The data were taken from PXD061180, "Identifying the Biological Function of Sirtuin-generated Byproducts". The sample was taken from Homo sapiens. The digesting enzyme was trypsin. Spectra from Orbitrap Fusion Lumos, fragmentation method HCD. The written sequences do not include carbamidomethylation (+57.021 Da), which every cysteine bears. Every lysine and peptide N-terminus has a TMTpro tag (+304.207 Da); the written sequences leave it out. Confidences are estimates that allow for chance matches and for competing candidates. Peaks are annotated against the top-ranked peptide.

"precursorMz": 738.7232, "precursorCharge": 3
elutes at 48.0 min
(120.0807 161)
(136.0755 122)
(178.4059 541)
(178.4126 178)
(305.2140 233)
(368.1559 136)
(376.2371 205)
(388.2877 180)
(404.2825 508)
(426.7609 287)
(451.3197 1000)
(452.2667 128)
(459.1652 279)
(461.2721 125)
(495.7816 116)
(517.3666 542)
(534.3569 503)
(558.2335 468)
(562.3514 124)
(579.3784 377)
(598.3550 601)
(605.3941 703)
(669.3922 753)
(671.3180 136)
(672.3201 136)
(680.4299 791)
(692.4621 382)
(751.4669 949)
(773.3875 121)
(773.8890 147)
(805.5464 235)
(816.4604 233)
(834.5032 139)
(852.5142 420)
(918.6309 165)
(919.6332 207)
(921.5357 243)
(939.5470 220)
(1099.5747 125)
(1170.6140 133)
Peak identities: {"y1": 451.3197, "y2": 598.3550, "y3": 669.3922, "y4": 816.4604, "b1": 404.2825, "b2": 517.3666, "b3": 680.4299, "b4": 751.4669, "b5": 852.5142, "b6": 939.5470, "b7": 1099.5747, "b8": 1170.6140, "y2-CH4SO": 534.3569, "y3-CH4SO": 605.3941, "b5-H2O": 834.5032, "b6-H2O": 921.5357, "immonium F": 120.0807, "immonium Y": 136.0755, "intact tag": 305.2140}
Candidates, best first: {"VLYATSCANNFAM(ox)K": "99%"}
Molecular formula: C85[13C]14H158N20[15N]4O28S2
Calculated mass: 2213.1470 Da
Mass error: +0.4 ppm
Explained intensity: 64%
Bond coverage: 12 of 13
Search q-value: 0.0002
Observed mass: 2213.148 Da
Specificity: one end was not made by the enzyme